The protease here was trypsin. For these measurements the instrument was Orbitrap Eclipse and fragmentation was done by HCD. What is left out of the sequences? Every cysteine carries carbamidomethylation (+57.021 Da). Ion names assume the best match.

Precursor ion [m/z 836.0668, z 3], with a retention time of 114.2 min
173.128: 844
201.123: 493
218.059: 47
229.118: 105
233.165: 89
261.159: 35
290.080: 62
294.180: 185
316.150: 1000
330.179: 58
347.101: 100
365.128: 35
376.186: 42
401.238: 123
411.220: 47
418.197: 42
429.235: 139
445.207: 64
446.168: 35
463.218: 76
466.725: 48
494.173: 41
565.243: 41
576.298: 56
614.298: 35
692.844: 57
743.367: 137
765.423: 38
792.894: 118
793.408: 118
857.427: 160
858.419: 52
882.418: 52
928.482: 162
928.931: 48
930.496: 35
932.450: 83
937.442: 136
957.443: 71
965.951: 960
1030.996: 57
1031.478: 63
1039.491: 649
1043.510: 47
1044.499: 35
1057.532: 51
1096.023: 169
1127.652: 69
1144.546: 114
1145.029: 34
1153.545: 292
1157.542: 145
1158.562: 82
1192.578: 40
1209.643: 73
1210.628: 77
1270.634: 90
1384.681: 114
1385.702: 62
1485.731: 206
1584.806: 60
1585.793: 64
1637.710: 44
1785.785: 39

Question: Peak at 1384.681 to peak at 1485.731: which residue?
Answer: Spacing 101.050 -> threonine (T), residue mass 101.048.

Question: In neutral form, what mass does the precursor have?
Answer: Taking the proton mass 1.00728 off the m/z and then multiplying by 3 gives 2505.179 Da.

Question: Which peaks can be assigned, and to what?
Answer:
- 173.128: a2
- 201.123: b2
- 218.059: internal-GC
- 229.118: internal-LD
- 233.165: internal-LF-CO
- 261.159: internal-LF
- 290.080: internal-CE
- 294.180: y2
- 316.150: b3
- 347.101: internal-GCE
- 365.128: internal-FGC
- 376.186: internal-DLF
- 401.238: a4
- 411.220: b4-H2O
- 429.235: b4
- 446.168: internal-GCEV
- 463.218: internal-ESVF
- 494.173: internal-FGCE
- 576.298: b5
- 692.844: y11²⁺
- 743.367: y12²⁺
- 765.423: y6
- 792.894: y13²⁺
- 857.427: y14²⁺
- 928.482: y7
- 928.931: y15-NH3²⁺
- 937.442: y15²⁺
- 957.443: y16-NH3²⁺
- 965.951: y16²⁺
- 1039.491: y17²⁺
- 1043.510: y8
- 1096.023: y18²⁺
- 1144.546: y19-H2O²⁺
- 1145.029: y19-NH3²⁺
- 1153.545: y19²⁺
- 1157.542: y9
- 1270.634: y10
- 1384.681: y11
- 1485.731: y12
- 1584.806: y13

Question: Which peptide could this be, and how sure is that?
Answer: SLDLFGCEVTNLNDYRESVFK (99%)

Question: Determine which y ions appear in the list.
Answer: y2, y6, y7, y8, y9, y10, y11, y12, y13, y14, y15, y16, y17, y18 and y19.